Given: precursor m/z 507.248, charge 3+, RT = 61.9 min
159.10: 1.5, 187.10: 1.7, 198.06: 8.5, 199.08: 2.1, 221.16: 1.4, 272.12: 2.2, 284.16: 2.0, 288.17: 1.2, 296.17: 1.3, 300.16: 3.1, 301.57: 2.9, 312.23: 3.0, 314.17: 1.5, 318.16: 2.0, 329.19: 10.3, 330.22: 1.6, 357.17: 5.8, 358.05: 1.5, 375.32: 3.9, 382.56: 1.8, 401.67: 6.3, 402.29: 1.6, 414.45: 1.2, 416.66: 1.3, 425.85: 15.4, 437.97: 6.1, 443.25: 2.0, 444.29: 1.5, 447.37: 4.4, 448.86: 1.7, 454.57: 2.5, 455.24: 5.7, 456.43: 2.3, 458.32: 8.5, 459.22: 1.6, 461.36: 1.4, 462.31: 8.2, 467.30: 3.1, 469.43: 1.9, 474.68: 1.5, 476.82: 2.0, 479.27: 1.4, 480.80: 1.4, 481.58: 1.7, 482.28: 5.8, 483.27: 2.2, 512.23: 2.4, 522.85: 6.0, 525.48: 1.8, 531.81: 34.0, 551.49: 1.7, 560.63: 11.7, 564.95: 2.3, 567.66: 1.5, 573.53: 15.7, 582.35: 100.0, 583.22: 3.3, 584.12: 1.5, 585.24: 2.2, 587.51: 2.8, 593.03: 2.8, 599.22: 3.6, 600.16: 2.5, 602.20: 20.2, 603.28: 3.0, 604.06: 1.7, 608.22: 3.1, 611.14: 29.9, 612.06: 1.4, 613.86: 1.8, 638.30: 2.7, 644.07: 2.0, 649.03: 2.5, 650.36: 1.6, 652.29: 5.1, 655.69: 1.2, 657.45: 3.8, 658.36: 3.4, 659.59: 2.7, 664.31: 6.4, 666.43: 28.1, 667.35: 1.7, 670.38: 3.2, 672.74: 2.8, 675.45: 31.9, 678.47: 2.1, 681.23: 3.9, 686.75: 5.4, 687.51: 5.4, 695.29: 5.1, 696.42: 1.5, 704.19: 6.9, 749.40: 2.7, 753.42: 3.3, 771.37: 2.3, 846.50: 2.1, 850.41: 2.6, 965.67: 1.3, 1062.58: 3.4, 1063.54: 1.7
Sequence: [Carbamidomethyl]-IWTPDTFFHNGK
Confidence: 75%
Next best: none
Peak identities: y3 at 318.16, a2 at 329.19, b2 at 357.17, b2 13C at 358.05, y6++ at 375.32, y7++ at 425.85, y4 at 455.24, y4 13C at 456.43, b3 at 458.32, b3 13C at 459.22, y9++ at 531.81, y10-H2O++ at 573.53, y10++ at 582.35, y5 at 602.20, y5 13C at 603.28, b5-H2O at 652.29, y11-H2O++ at 666.43, b5 at 670.38, y11++ at 675.45, y6 at 749.40, b6 at 771.37, y7 at 850.41, y9 at 1062.58, y9 13C at 1063.54

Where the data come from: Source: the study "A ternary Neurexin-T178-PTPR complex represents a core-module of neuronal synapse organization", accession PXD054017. Species in the dataset: Mus musculus and Rattus norvegicus. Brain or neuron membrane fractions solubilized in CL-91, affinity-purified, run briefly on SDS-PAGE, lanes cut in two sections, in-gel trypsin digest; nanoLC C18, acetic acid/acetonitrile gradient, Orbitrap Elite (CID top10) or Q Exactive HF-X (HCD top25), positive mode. Sample conditions: material: brain membrane fraction; treatment: affinity purification with anti-GBRA1; method: Orbitrap Elite, CID top10. Proteins were digested with trypsin. The fragment scans are low resolution (about ±0.5 m/z).